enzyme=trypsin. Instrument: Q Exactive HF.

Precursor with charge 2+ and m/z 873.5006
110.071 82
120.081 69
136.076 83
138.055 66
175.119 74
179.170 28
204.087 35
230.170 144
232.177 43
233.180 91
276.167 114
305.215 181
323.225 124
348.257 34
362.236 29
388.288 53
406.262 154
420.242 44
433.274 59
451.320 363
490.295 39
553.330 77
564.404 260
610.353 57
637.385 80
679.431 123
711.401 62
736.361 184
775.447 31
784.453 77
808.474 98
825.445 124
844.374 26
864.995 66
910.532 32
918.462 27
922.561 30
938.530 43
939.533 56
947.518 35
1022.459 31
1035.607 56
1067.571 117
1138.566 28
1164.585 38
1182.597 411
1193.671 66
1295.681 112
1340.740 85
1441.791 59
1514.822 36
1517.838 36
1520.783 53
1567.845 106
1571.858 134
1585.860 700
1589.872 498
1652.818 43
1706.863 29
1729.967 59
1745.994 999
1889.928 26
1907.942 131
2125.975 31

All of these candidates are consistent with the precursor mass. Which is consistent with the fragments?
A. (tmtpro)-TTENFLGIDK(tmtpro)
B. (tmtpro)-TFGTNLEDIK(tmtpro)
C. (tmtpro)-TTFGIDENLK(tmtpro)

(tmtpro)-TFGTNLEDIK(tmtpro), option B. Matching the b and y ions to the spectrum gives 6 for A, 16 for B and 8 for C.

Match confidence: confident
Explained peaks: Imm-F (120.081) | cleaved tag (305.215) | b1 (406.262) | y1 (451.320) | b2 (553.330) | y2 (564.404) | b3 (610.353) | y3 (679.431) | b4 (711.401) | y4 (808.474) | b5 (825.445) | precursor-NH3++ (864.995) | a6 (910.532) | b6 (938.530) | y6 (1035.607) | b7 (1067.571) | b8-H2O (1164.585) | b8 (1182.597) | y8 (1193.671) | b9 (1295.681) | y9 (1340.740) | precursor (1745.994)